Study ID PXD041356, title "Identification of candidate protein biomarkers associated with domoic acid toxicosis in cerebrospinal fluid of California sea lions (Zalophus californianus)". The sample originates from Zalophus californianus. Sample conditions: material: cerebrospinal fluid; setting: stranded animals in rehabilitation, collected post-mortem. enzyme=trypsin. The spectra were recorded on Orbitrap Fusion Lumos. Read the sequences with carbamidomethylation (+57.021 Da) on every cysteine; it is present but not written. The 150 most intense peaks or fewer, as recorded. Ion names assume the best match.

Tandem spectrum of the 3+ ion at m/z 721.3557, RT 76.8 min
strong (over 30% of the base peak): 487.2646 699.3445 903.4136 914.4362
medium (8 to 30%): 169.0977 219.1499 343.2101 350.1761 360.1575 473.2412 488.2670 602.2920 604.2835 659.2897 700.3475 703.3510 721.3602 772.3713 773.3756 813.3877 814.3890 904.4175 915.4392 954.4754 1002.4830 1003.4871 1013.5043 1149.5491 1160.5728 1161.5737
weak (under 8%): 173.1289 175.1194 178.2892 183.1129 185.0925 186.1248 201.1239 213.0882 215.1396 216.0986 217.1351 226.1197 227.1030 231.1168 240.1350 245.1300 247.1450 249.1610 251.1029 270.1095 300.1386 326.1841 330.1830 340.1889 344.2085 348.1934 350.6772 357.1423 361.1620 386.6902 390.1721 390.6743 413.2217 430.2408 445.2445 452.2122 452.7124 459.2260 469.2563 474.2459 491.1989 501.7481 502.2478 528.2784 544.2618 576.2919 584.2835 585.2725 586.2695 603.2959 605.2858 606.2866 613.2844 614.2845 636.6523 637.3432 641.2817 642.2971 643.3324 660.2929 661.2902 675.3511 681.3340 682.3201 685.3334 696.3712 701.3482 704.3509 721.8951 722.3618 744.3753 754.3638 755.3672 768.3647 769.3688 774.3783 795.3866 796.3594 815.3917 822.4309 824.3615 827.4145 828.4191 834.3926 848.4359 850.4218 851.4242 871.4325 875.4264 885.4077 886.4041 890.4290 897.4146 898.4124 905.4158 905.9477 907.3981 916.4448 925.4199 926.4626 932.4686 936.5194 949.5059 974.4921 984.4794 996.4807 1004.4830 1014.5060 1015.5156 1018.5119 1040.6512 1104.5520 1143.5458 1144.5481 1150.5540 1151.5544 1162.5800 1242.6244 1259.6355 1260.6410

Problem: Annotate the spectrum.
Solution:
175.1194 → y1 +R
343.2101 → y3 +PA
430.2408 → y4 +S
487.2646 → y5 +G
602.2920 → y6 +D
699.3445 → y7 +P
350.1761 → y7++
813.3877 → y8 +N
914.4362 → y9 +T
1013.5043 → y10 +V
1160.5728 → y11 +F
1259.6355 → y12 +V
169.0977 → b2 +PA
300.1386 → b3 +M
544.2618 → b5 +PF
659.2897 → b6 +D
772.3713 → b7 +L
903.4136 → b8 +M
1002.4830 → b9 +V
1149.5491 → b10 +F
326.1841 → y3-NH3
469.2563 → y5-H2O
584.2835 → y6-H2O
681.3340 → y7-H2O
682.3201 → y7-NH3
796.3594 → y8-NH3
897.4146 → y9-NH3
996.4807 → y10-NH3
1143.5458 → y11-NH3
1242.6244 → y12-NH3
641.2817 → b6-H2O
754.3638 → b7-H2O
885.4077 → b8-H2O
984.4794 → b9-H2O
744.3753 → a7
974.4921 → a9
173.1289 → int VT-CO
183.1129 → int VT-H2O
185.0925 → int SP
201.1239 → int VT
213.0882 → int PD
216.0986 → int TN
217.1351 → int PF-CO
219.1499 → int VF-CO
231.1168 → int MV
245.1300 → int PF
247.1450 → int VF
270.1095 → int PDG
330.1830 → int FVT-H2O
348.1934 → int FVT
357.1423 → int PDGS
360.1575 → int PFD
459.2260 → int DLMV
473.2412 → int PFDL
491.1989 → int MPFD
604.2835 → int PFDLM
703.3510 → int PFDLMV
350.6772 → y7++ 13C
361.1620 → int PFD 13C
474.2459 → int PFDL 13C
488.2670 → y5 13C
603.2959 → y6 13C
605.2858 → int PFDLM 13C
606.2866 → int PFDLM 13C2
660.2929 → b6 13C
661.2902 → b6 13C2
700.3475 → y7 13C
701.3482 → y7 13C2
704.3509 → int PFDLMV 13C
755.3672 → b7-H2O 13C
773.3756 → b7 13C
774.3783 → b7 13C2
814.3890 → y8 13C
815.3917 → y8 13C2
886.4041 → b8-H2O 13C
898.4124 → y9-NH3 13C
904.4175 → b8 13C
905.4158 → b8 13C2
915.4392 → y9 13C
916.4448 → y9 13C2
1003.4871 → b9 13C
1004.4830 → b9 13C2
1014.5060 → y10 13C
1015.5156 → y10 13C2
1144.5481 → y11-NH3 13C
1150.5540 → b10 13C
1151.5544 → b10 13C2
1161.5737 → y11 13C
1162.5800 → y11 13C2
1260.6410 → y12 13C

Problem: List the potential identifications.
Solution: PAMPFDLMVFVTNPDGSPAR (confident, 99%)

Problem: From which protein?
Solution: Complement C3 (C3, A0A6J2C6Z1), residues 364 to 383.

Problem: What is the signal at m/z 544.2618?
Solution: It is b5 at m/z 544.2618: the first 5 residues (PAMPF), charge 1+.

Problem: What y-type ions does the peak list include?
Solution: y1, y3, y4, y5, y6, y7, y8, y9, y10, y11 and y12.

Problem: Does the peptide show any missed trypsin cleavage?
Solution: Missed cleavages: none.